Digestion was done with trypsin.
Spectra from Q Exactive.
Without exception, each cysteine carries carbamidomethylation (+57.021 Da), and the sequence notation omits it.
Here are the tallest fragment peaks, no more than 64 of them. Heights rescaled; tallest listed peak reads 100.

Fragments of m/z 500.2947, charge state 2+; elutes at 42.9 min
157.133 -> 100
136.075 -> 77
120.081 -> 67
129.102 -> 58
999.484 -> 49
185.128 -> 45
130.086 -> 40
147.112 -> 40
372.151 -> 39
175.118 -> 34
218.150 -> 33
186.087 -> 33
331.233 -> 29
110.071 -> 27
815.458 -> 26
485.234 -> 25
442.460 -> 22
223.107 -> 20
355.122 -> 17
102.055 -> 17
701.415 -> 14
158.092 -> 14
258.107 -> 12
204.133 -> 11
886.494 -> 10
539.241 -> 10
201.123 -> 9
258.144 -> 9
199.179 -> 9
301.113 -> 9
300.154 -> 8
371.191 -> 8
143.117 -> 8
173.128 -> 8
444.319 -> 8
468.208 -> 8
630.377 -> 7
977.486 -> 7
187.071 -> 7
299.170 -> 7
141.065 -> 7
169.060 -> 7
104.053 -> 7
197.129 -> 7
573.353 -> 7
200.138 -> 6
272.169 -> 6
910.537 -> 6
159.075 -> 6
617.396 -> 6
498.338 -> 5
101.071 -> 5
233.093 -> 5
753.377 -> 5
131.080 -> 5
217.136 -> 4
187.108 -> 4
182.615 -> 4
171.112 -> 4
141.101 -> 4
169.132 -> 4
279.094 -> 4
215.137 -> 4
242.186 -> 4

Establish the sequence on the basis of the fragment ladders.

Converting the precursor at m/z 500.2947 (2+) to neutral mass gives 998.575 Da.

The y-ion series, read from the C-terminus, with a start of 19.018 (water plus a proton):
y1 147.112: +128.094 = K
y2 218.150: +71.038 = A
y3 331.233: +113.083 = L/I
y4 444.319: +113.086 = L/I
y6 630.377: +186.058 = tentatively A + D, or E + G, order unknown
y7 701.415: +71.038 = A
y8 815.458: +114.043 = N
y9 886.494: +71.036 = A
Step from the final y ion to the whole peptide (MH+): 113.09 = L/I

b ions in order from the N-terminus, measured from a proton (1.007):
b2 185.128: +184.121 = tentatively A + L/I, order unknown
b3 299.170: +114.042 = N
b(n) 485.234: +186.064 = tentatively W, or A + D, or E + G, order unknown

Across the two ladders, b 485.234 to the complement of y 630.377: 115.02 = D
Across the two ladders, b 485.234 to the complement of y 444.319: 71.04 = A

It matches IANADALLAK, which is 998.576 Da by calculation. Telling L from I takes more than these masses.

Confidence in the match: high, 99%
Matched peaks: 129.102 -> y1-H2O; 130.086 -> y1-NH3; 147.112 -> y1; 157.133 -> a2; 185.128 -> b2; 200.138 -> y2-H2O; 201.123 -> y2-NH3; 218.150 -> y2; 258.107 -> ADA internal; 299.170 -> b3; 300.154 -> DAL internal; 301.113 -> NAD internal; 331.233 -> y3; 371.191 -> ADAL internal; 372.151 -> ANAD internal; 444.319 -> y4; 468.208 -> b5-NH3; 485.234 -> b5; 539.241 -> b6-NH3; 630.377 -> y6; 701.415 -> y7; 815.458 -> y8; 886.494 -> y9